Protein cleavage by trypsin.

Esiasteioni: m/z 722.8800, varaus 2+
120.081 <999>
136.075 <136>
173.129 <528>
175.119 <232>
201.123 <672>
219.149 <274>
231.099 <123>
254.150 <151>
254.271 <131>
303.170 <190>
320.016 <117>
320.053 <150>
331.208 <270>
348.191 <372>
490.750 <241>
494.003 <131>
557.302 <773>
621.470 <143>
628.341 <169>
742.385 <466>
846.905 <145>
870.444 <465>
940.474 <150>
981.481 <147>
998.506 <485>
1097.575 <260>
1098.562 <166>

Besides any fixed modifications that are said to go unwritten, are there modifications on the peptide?
Modifications to report: none.

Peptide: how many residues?
13 amino acid residues.

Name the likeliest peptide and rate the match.
  SLFVQQNAPEGVR, almost certain

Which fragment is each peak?
y1 (175.119) | y3 (331.208) | y5 (557.302) | y6 (628.341) | y7 (742.385) | y8 (870.444) | y9 (998.506) | y10 (1097.575) | b2 (201.123) | b3 (348.191) | y9-NH3 (981.481) | y9-H2O++ (490.750) | a2 (173.129) | imm(F) (120.081)

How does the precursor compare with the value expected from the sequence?
The m/z should be 722.8808 in theory, so the error is -1.1 ppm.

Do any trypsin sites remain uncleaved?
None.